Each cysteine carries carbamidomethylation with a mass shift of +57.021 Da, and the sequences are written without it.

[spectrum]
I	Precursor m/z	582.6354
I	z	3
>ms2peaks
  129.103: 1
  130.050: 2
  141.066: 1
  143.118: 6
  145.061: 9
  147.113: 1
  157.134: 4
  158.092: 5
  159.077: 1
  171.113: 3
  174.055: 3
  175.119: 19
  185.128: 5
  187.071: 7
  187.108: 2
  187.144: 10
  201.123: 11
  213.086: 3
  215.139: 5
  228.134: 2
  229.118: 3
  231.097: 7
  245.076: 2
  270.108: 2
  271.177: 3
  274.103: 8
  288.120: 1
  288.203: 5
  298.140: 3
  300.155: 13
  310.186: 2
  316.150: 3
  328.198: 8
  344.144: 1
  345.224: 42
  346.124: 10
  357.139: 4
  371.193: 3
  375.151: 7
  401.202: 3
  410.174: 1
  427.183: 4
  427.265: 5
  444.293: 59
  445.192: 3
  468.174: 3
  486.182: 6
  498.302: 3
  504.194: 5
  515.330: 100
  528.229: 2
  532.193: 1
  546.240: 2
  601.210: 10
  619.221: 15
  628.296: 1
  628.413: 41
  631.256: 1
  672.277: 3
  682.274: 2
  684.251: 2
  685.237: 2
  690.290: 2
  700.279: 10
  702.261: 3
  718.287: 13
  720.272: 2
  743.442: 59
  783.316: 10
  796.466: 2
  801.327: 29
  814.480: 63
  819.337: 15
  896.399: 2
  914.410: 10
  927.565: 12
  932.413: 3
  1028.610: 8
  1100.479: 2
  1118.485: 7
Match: SGETEDVTIADIAVGLR (secure)
Mods: none
Elemental formula: C73H124N20O29
Theoretical neutral mass: 1744.8843 Da
Backbone bonds with an ion: 15 of 16
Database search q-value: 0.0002
Organism: Verticillium dahliae
Neutral mass: 1744.884 Da
Order not fixed by the main ion series: S1-G2
Annotation: internal AV-CO 143.118, b2 145.061, internal IA-CO 157.134, y1-NH3 158.092, internal GE-CO 159.077, internal AV 171.113, y1 175.119, internal IA 185.128, internal GE 187.071, internal TI-CO 187.144, internal VT 201.123, internal ET-H2O 213.086, internal TI 215.139, internal AVG 228.134, internal DI 229.118, internal ET 231.097, internal ED 245.076, internal GET-H2O 270.108, y2-NH3 271.177, b3 274.103, internal GET 288.120, y2 288.203, internal DVT-H2O 298.140, internal IAD 300.155, internal DVT 316.150, y3-NH3 328.198, internal EDV 344.144, y3 345.224, internal TED 346.124, b4-H2O 357.139, internal ADIA 371.193, b4 375.151, internal TIAD 401.202, y4-NH3 427.265, y4 444.293, internal TEDV 445.192, b5-H2O 486.182, y5-NH3 498.302, b5 504.194, y5 515.330, b6-H2O 601.210, b6 619.221, y6 628.413, a7 690.290, b7-H2O 700.279, b7 718.287, y7 743.442, y8-H2O 796.466, b8-H2O 801.327, y8 814.480, b8 819.337, b9-H2O 914.410, y9 927.565, b9 932.413, y10 1028.610, b11-H2O 1100.479, b11 1118.485

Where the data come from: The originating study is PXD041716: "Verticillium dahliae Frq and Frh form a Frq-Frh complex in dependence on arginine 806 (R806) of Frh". The sample originates from Verticillium dahliae JR2. Sample details: strain: JR2; material: mycelium; medium: simulated xylem medium; time: 2 days; extract: GFP pull-down eluate. Proteins were subjected to digestion with trypsin. The instrument was Q Exactive HF. Multiply charged fragments may be listed at their singly charged m/z, since the data were charge-deconvoluted.